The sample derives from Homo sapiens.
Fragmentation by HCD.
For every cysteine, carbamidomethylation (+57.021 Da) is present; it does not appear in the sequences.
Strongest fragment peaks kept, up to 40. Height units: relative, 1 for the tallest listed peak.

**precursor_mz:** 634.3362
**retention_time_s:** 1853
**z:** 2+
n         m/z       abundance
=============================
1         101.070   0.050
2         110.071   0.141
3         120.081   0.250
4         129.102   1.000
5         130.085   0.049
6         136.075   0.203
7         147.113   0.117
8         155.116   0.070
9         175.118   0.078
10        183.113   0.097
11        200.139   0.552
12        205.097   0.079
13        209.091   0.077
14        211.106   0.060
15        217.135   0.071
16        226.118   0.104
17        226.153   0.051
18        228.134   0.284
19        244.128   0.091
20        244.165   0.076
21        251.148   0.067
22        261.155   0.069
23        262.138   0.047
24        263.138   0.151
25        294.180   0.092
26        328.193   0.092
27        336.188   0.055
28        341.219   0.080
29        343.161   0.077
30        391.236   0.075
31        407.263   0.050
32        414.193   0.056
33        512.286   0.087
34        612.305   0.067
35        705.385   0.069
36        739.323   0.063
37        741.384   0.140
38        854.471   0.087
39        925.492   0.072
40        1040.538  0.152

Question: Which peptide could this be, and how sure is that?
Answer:
1. NLDALTQHLDK	near certain

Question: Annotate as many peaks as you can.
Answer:
- y1, 147.113
- y2, 262.138
- y4, 512.286
- y6, 741.384
- y7, 854.471
- y9, 1040.538
- b2, 228.134
- b3, 343.161
- b4, 414.193
- y1-H2O, 129.102
- y1-NH3, 130.085
- y2-H2O, 244.128
- b2-NH3, 211.106
- a2, 200.139
- immonium Q, 101.070
- immonium H, 110.071

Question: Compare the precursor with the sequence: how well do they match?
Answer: The calculated m/z equals 634.3357; accordingly, the error equals +0.8 ppm.

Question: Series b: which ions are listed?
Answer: b2, b3 and b4.

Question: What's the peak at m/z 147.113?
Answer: At m/z 147.113 the ion is y1, which denotes the last residue (K), charge 1+.